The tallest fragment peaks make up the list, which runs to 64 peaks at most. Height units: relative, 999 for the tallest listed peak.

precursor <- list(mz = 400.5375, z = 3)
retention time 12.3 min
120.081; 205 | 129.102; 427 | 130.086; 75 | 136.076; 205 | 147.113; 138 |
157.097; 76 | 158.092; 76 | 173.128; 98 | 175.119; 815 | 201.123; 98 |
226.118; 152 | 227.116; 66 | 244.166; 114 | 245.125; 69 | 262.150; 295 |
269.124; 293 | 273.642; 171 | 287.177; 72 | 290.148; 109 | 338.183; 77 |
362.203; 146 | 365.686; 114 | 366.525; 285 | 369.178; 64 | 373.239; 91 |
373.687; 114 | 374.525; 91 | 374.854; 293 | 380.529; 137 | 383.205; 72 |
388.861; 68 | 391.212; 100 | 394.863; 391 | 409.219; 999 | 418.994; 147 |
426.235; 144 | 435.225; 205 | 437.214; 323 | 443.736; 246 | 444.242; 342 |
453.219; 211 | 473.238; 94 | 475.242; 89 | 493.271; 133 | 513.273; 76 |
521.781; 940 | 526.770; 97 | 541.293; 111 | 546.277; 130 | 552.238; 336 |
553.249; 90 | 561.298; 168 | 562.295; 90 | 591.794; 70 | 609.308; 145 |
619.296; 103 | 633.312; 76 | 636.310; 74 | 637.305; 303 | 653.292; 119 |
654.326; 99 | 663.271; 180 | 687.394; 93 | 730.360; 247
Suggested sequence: (+43.01)-NGVRPSHFSR
Confidence: 90%
Bond coverage: 9 of 9
Taxon: Mus musculus
Precursor neutral mass: 1198.591 Da
Order not shown by the fragments: none
Fragment matches: 409.219: y3 | 521.781: y9^2 | 175.119: y1 | 129.102: GV-CO internal | 394.863: precursor-NH3^3 | 637.305: b6-NH3 | 262.150: y2 | 730.360: y6 | 443.736: y7^2 | 453.219: b4-NH3 | 120.081: Imm-F | 435.225: y7-NH3^2 | 273.642: y4^2 | 493.271: y8^2 | 546.277: y4 | 365.686: y6^2 | 391.212: y3-H2O | 654.326: b6 | 513.273: y9-NH3^2 | 633.312: y5 | 157.097: GV internal | 158.092: y1-NH3 | 245.125: y2-NH3 | 227.116: b4-NH3^2

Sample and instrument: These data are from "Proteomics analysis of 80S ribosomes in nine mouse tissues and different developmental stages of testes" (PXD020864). Sampled organism(s): Mus musculus. Conditions of this sample: material: kidney; time: adult; extract: 80S ribosome (monosome) proteins. Digestion: trypsin. Instrument = Orbitrap Fusion Lumos; fragmentation = HCD.